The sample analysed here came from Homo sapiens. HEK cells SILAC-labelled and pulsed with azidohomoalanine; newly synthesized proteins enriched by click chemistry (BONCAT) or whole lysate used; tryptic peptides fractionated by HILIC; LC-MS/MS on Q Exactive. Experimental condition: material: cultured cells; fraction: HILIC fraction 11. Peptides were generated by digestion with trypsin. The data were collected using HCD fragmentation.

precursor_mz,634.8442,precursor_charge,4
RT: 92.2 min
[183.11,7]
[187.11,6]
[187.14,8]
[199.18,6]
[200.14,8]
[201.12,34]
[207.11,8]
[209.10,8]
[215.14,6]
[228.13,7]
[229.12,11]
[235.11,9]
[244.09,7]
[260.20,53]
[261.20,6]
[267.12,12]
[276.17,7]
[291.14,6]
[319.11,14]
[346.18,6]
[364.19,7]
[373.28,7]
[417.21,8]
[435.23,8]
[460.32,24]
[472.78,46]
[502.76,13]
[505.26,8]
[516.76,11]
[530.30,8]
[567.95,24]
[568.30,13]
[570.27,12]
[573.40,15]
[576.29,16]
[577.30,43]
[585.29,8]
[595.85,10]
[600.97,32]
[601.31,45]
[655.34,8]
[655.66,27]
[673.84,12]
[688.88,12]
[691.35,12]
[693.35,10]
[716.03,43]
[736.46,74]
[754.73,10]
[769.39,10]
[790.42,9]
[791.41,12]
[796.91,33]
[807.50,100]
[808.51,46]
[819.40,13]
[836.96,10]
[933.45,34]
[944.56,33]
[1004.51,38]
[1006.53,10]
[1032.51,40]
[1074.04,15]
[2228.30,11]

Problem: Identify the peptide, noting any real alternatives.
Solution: FKEREENVKADVFHAYLSLLK
Reliability: 99%
Also possible: n/a

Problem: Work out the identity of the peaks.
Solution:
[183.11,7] int. LS-H2O
[187.11,6] n/a
[187.14,8] y3^2
[199.18,6] n/a
[200.14,8] int. KA
[201.12,34] int. LS
[207.11,8] int. AY-CO
[209.10,8] int. HA
[215.14,6] n/a
[228.13,7] n/a
[229.12,11] n/a
[235.11,9] int. AY
[244.09,7] int. EN
[260.20,53] y2
[261.20,6] n/a
[267.12,12] n/a
[276.17,7] b2
[291.14,6] n/a
[319.11,14] n/a
[346.18,6] int. YLS-H2O
[364.19,7] int. YLS
[373.28,7] y3
[417.21,8] n/a
[435.23,8] int. AYLS
[460.32,24] y4
[472.78,46] y8^2
[502.76,13] n/a
[505.26,8] n/a
[516.76,11] b8^2
[530.30,8] n/a
[567.95,24] n/a
[568.30,13] n/a
[570.27,12] n/a
[573.40,15] y5
[576.29,16] n/a
[577.30,43] b14^3
[585.29,8] n/a
[595.85,10] y10^2
[600.97,32] b15^3
[601.31,45] b15^3 13C
[655.34,8] n/a
[655.66,27] n/a
[673.84,12] b11^2
[688.88,12] y12^2
[691.35,12] n/a
[693.35,10] n/a
[716.03,43] n/a
[736.46,74] y6
[754.73,10] n/a
[769.39,10] n/a
[790.42,9] n/a
[791.41,12] a6
[796.91,33] b13^2
[807.50,100] y7
[808.51,46] n/a
[819.40,13] b6
[836.96,10] n/a
[933.45,34] b7
[944.56,33] y8
[1004.51,38] a8
[1006.53,10] n/a
[1032.51,40] b8
[1074.04,15] b18-NH3^2
[2228.30,11] n/a

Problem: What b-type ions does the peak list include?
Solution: b2, b6, b7, b8, b11, b13, b14 and b15.

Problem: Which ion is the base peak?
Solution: m/z 807.50, ion y7, the last 7 residues (AYLSLLK), charge 1+.

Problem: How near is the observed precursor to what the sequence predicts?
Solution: The m/z should be 634.8444 in theory, so the error is -0.3 ppm.

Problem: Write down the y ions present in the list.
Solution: y2, y3, y4, y5, y6, y7, y8, y10 and y12.